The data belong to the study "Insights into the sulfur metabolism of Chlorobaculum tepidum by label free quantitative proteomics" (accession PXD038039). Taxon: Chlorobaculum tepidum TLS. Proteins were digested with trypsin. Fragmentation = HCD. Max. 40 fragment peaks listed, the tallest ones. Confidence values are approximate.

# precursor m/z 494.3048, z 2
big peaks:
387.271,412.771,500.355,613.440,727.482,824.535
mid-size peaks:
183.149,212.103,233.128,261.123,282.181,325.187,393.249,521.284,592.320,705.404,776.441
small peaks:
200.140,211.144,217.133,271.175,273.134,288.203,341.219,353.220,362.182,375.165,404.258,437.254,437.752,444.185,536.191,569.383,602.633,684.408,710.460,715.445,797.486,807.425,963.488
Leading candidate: YPNLIVLR
Conf.: 99%
Modified residues: none
Molecular formula: C47H78N12O11
Precursor mass error: +3.8 ppm
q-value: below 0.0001
Protein: Histidinol-phosphate aminotransferase (hisC, Q8KD01)
Measured neutral mass: 986.595 Da
Order taken from the database: L7-R8
Fragment matches:
* 288.203 = y2 +LR
* 387.271 = y3 +V
* 500.355 = y4 +I
* 613.440 = y5 +L
* 727.482 = y6 +N
* 824.535 = y7 +P
* 412.771 = y7^2+
* 261.123 = b2 +YP
* 375.165 = b3 +N
* 271.175 = y2-17
* 710.460 = y6-17
* 404.258 = y7-17^2+
* 233.128 = a2
* 212.103 = int. PN
* 325.187 = int. PNL
* 341.219 = int. NLI
Further peaks fit a co-eluting peptide: LPALAAAFGR (2+, m/z 493.79): b2 211.144, b3 282.181, y5 521.284, y6 592.320, y7 705.404, y8 776.441